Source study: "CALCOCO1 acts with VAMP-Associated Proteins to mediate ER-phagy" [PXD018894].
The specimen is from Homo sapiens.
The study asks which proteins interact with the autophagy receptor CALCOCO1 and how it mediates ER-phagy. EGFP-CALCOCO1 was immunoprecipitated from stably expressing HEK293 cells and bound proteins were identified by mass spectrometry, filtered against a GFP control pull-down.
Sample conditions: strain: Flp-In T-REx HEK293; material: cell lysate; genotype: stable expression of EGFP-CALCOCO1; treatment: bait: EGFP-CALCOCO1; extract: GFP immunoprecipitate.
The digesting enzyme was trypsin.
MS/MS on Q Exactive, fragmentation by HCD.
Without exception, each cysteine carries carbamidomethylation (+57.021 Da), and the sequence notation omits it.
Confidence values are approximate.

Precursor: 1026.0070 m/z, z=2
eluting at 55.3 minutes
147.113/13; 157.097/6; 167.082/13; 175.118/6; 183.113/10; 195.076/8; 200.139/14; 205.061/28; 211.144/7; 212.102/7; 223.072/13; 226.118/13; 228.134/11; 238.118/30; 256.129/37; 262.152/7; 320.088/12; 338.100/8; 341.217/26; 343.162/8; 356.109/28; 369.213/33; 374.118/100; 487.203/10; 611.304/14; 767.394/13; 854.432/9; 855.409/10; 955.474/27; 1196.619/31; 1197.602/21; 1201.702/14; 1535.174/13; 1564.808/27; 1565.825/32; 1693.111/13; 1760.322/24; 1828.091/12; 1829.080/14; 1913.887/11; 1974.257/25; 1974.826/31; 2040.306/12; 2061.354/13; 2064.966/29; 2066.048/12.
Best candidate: (ac)-ESDLPSAILQTSGVSEFTK (prob. 40%) / other (prob. 60%)
Explained peaks: 147.113 y1, 238.118 internal-PSA-H2O, 256.129 internal-PSA, 356.109 b3-H2O, 369.213 internal-LPSA, 374.118 b3, 487.203 b4, 611.304 y5, 767.394 y7, 854.432 y8, 855.409 b8, 955.474 y9, 1196.619 y11, 1197.602 b11